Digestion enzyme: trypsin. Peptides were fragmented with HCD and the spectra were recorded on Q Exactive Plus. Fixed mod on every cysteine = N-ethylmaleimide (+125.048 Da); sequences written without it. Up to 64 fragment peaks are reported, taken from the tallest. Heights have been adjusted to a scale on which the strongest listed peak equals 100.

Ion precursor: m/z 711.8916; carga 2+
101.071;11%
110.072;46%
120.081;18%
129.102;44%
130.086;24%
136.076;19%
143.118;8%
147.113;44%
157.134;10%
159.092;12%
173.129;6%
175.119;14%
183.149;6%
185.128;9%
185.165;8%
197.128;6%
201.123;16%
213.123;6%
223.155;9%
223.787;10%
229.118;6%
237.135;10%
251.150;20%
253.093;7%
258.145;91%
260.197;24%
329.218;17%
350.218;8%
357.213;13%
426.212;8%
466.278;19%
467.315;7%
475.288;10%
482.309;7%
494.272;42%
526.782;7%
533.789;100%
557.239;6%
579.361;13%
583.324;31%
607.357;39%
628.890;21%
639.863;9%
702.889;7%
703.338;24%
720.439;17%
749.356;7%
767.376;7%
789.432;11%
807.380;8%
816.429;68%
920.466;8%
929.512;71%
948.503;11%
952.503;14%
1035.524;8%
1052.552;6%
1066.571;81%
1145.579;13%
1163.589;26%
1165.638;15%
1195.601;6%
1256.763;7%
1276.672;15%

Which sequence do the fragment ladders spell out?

With a charge of 2+, the precursor at m/z 711.8916 amounts to 1421.769 Da as a neutral molecule.

y-ion ladder, read starting at the C-terminus, from H2O plus a proton (19.018):
y1 147.113: +128.095 = K
y2 260.197: +113.084 = L/I
y4 475.288: +215.091 = tentatively N + T, or Q + S, order unknown
y5 703.338: +228.050 = C(+125.05)
y6 816.429: +113.091 = L/I
y7 929.512: +113.083 = L/I
y8 1066.571: +137.059 = H
y9 1165.638: +99.067 = V
Remainder from the last y ion to MH+: 257.14 = tentatively E + K, or R + T, order unknown

b series, N-terminal residue first, counted from a proton (1.007):
b(n) 258.145: +257.138 = tentatively E + K, or R + T, order unknown
b(n) 357.213: +99.068 = V
b(n) 494.272: +137.059 = H
b(n) 607.357: +113.085 = L/I
b(n) 720.439: +113.082 = L/I
b(n) 948.503: +228.064 = C(+125.05)
b(n) 1035.524: +87.021 = S
b(n) 1163.589: +128.065 = Q
b(n) 1276.672: +113.083 = L/I
MH+ - H2O - last b ion: 128.09 = K

These singly charged ions give only part of the sequence: {257.138}VHLLCSQLK. Any L could be I.

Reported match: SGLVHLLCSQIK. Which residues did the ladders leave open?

Gap 257.138 -> SGL (257.138)
The peptide's calculated mass is 1421.770 Da.

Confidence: firm
Labelled peaks: 101.071 (imm. Q); 110.072 (imm. H); 129.102 (y1-H2O); 130.086 (y1-NH3); 147.113 (y1); 223.155 (HL-CO internal); 237.135 (VH internal); 251.150 (HL internal); 258.145 (b3); 260.197 (y2); 329.218 (a4); 350.218 (LVH internal); 357.213 (b4); 466.278 (a5); 475.288 (y4); 494.272 (b5); 533.789 (y8++); 557.239 (LCSQ internal); 579.361 (a6); 583.324 (y9++); 607.357 (b6); 639.863 (y10++); 702.889 (precursor-H2O++); 703.338 (y5); 720.439 (b7); 816.429 (y6); 929.512 (y7); 948.503 (b8); 1035.524 (b9); 1066.571 (y8); 1145.579 (b10-H2O); 1163.589 (b10); 1165.638 (y9); 1276.672 (b11)